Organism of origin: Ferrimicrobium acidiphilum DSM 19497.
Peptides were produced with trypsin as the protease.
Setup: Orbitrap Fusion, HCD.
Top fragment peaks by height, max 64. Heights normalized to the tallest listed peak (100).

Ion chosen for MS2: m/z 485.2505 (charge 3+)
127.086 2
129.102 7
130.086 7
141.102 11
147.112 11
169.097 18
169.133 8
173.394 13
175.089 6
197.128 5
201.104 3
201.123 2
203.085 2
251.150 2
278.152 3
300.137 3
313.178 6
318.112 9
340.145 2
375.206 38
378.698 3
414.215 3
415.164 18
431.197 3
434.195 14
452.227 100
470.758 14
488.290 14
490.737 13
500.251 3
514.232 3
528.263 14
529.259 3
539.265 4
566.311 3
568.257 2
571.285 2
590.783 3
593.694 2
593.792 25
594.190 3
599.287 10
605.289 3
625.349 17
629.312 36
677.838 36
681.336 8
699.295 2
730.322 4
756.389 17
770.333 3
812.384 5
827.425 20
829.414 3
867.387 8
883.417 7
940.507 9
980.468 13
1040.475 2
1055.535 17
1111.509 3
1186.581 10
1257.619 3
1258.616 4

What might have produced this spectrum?
1. VPAMDLAMHLPMK (confidence 0.99)

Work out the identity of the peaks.
y1 147.11; y2 278.15; y3 375.21; y4 488.29; y5 625.35; y5++ 313.18; y6 756.39; y6++ 378.70; y7 827.43; y7++ 414.22; y8 940.51; y8++ 470.76; y9 1055.54; y10 1186.58; y10++ 593.79; y11 1257.62; y11++ 629.31; y12++ 677.84; y12+++ 452.23; b2 197.13; b5 514.23; y1-H2O 129.10; y1-NH3 130.09; a2 169.13; int(PA-CO) 141.10; int(PA) 169.10; int(AM-CO) 175.09; int(AM) 203.09; int(HL) 251.15; int(PAM) 300.14; int(AMD) 318.11; int(AMH) 340.15; int(PAMD) 415.16; int(AMDL) 431.20; int(PAMDLA) 599.29; y11 13C 1258.62